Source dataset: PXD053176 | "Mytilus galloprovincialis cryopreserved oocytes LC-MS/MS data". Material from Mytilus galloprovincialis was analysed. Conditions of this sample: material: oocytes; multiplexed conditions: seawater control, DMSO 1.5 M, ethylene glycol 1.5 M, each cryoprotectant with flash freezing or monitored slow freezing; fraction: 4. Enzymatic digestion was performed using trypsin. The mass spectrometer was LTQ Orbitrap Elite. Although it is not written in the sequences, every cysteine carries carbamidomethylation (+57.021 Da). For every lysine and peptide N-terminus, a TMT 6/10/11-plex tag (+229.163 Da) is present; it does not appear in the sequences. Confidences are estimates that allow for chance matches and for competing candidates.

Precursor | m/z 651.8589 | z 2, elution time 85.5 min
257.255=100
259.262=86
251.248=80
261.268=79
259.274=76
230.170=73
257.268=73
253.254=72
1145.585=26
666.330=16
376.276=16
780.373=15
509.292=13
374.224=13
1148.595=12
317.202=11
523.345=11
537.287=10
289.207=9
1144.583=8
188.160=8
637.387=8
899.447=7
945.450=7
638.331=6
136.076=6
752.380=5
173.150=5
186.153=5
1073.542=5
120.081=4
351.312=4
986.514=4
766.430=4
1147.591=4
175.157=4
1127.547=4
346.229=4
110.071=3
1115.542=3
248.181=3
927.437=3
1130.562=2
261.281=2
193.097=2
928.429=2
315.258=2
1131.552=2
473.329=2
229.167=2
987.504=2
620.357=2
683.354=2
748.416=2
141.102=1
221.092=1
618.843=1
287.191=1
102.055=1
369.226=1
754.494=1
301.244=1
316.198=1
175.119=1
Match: SGYENFK
P(correct): 99%
Competing matches: none
Calculated mass: 1301.7021 Da; Mass error: +0.8 ppm; Intensity explained: 26%; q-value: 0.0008; Source protein: G-protein coupled receptors family 3 profile domain-containing protein (MGAL_10B033372, A0A8B6HDD9); Neutral mass: 1301.703 Da
Peak assignments:
m/z 230.170: cleaved tag
m/z 666.330: b4
m/z 376.276: y1
m/z 780.373: b5
m/z 509.292: a3
m/z 374.224: b2
m/z 317.202: b1
m/z 523.345: y2
m/z 537.287: b3
m/z 289.207: a1
m/z 637.387: y3
m/z 899.447: a6
m/z 638.331: a4
m/z 136.076: immonium Y
m/z 752.380: a5
m/z 120.081: immonium F
m/z 986.514: y6
m/z 766.430: y4
m/z 346.229: a2
m/z 927.437: b6
m/z 620.357: y3-NH3
m/z 748.416: y4-H2O
m/z 102.055: immonium E